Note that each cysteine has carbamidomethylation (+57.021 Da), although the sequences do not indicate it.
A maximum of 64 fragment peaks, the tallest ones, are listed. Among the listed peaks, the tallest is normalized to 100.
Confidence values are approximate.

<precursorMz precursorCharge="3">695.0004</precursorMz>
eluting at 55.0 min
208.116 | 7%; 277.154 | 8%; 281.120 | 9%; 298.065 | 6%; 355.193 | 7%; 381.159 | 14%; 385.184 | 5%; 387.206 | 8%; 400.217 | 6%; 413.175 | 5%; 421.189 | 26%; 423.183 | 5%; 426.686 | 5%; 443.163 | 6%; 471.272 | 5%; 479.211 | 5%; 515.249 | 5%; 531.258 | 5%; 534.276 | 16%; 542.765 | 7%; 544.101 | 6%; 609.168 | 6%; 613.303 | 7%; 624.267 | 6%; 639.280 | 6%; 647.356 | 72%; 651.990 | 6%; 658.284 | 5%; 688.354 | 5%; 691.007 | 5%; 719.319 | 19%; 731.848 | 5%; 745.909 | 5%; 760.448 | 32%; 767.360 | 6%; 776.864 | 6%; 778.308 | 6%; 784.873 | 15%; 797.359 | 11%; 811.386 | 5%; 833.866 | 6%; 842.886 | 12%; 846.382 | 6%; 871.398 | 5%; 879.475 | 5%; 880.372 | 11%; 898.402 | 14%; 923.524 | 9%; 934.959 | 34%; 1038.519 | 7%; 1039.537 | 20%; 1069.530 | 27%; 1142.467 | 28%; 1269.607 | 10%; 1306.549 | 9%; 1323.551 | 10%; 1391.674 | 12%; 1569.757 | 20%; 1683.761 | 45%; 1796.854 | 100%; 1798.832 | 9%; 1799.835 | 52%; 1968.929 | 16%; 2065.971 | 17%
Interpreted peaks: none made
Candidates, best first: no confident match
Neutral mass: 2081.979 Da

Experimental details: Sample species: Flavobacterium johnsoniae. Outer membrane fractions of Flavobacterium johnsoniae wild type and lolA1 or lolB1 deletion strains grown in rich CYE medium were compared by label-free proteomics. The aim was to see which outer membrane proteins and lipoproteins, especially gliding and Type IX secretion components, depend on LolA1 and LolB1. The protease here was trypsin. Instrument | timsTOF Pro.